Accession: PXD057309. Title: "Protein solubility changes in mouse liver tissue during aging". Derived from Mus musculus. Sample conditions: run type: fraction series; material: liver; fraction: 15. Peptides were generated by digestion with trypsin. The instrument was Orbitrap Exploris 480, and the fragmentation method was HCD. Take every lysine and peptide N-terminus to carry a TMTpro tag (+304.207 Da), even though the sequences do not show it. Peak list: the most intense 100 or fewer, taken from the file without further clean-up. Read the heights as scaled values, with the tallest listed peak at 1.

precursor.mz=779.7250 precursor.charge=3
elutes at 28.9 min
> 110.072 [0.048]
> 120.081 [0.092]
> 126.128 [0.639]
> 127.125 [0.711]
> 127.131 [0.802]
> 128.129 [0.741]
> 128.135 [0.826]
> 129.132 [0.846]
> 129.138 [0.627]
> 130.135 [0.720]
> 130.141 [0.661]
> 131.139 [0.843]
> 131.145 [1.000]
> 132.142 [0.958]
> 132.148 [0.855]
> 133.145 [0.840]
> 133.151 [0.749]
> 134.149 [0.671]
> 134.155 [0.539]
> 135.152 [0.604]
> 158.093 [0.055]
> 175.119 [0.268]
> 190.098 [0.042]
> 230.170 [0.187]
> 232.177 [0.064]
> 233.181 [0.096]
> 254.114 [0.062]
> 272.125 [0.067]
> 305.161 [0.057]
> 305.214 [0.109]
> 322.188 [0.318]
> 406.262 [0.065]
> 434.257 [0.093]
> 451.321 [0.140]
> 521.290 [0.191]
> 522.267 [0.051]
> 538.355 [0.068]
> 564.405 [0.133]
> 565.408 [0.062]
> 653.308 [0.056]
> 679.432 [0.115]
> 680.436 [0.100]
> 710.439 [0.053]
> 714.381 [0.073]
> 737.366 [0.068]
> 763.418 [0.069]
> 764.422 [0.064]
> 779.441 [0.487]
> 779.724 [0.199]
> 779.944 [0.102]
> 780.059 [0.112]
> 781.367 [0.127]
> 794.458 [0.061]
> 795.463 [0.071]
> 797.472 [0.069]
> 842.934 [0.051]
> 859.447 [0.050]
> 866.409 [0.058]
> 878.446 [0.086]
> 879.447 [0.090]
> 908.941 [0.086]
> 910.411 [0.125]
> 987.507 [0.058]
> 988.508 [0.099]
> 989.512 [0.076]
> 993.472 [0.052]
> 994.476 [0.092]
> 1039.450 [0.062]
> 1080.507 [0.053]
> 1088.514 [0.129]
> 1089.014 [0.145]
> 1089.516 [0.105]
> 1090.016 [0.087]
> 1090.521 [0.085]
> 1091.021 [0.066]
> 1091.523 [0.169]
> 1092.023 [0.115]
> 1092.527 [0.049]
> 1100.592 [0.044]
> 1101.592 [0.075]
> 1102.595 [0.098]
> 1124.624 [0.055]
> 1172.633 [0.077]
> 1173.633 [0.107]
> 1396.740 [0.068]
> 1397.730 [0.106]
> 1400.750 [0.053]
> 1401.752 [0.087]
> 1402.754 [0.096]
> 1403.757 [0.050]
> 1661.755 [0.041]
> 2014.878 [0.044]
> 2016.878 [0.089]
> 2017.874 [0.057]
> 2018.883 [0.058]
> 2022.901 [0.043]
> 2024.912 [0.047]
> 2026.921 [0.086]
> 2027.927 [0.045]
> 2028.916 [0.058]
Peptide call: TDSEEKEEQMAEFR
Match probability: 99%
PTMs: only the fixed ones
Formula: C86[13C]14H159N21[15N]4O36S
Calculated monoisotopic mass: 2336.1451 Da
Precursor error: +3.4 ppm
Intensity explained: 75%
Backbone bonds with an ion: 11 of 13
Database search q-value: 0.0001
Source protein: Tryptophan 2,3-dioxygenase (Tdo2, P48776)
Location: 245-258
Taxon: Mus musculus
Stretches of unproven order: S3-E4, A11-E12
Ion assignments:
  120.081 imm. F
  126.128 tag reporter
  127.125 tag reporter
  127.131 tag reporter
  128.129 tag reporter
  128.135 tag reporter
  129.132 tag reporter
  129.138 tag reporter
  130.135 tag reporter
  130.141 tag reporter
  131.139 tag reporter
  131.145 tag reporter
  132.142 tag reporter
  132.148 tag reporter
  133.145 tag reporter
  133.151 tag reporter
  134.149 tag reporter
  134.155 tag reporter
  135.152 tag reporter
  158.093 y1-17
  175.119 y1
  305.161 y2-17
  305.214 tag ion
  322.188 y2
  406.262 b1
  521.290 b2
  522.267 y4
  653.308 y5
  714.381 b7^2+
  737.366 b4
  779.724 precursor^3+
  780.059 precursor^3+ iso1
  781.367 y6
  842.934 b9^2+
  866.409 b5
  908.941 y12^2+
  910.411 y7
  1039.450 y8